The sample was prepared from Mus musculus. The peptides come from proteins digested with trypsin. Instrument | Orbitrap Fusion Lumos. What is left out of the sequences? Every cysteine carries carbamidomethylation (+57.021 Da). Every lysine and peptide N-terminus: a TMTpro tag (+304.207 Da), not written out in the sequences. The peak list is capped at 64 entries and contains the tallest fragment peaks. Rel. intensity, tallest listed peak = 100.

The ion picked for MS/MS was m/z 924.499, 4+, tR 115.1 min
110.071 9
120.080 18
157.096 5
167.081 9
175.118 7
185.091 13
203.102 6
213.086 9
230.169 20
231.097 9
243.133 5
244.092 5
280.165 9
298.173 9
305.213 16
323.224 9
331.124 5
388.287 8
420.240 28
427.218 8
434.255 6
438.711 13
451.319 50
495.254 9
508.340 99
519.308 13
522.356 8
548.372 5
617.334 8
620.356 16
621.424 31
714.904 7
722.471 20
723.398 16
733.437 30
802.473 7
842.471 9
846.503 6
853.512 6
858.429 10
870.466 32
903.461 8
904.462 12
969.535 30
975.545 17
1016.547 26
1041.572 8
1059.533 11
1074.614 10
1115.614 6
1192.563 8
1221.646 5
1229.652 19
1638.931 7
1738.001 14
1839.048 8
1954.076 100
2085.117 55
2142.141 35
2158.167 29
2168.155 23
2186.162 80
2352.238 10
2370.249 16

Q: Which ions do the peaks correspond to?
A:
* 451.319 = y1
* 508.340 = y2
* 621.424 = y3
* 722.471 = y4
* 853.512 = y5
* 420.240 = b1
* 519.308 = b2
* 620.356 = b3
* 733.437 = b4
* 714.904 = b10++
* 1638.931 = b12
* 1738.001 = b13
* 1839.048 = b14
* 1954.076 = b15
* 2085.117 = b16
* 2186.162 = b17
* 2370.249 = b19
* 2168.155 = b17-H2O
* 2352.238 = b19-H2O
* 2158.167 = a17
* 157.096 = PS-CO internal
* 167.081 = PS-H2O internal
* 185.091 = PS internal
* 203.102 = ET-CO internal
* 213.086 = ET-H2O internal
* 231.097 = ET internal
* 243.133 = LE internal
* 280.165 = PSL-H2O internal
* 298.173 = PSL internal
* 427.218 = PSLE internal
* 305.213 = cleaved tag

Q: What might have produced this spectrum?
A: DVTLPLEAERPLVTDMTPSLETEMTLGK, 0.99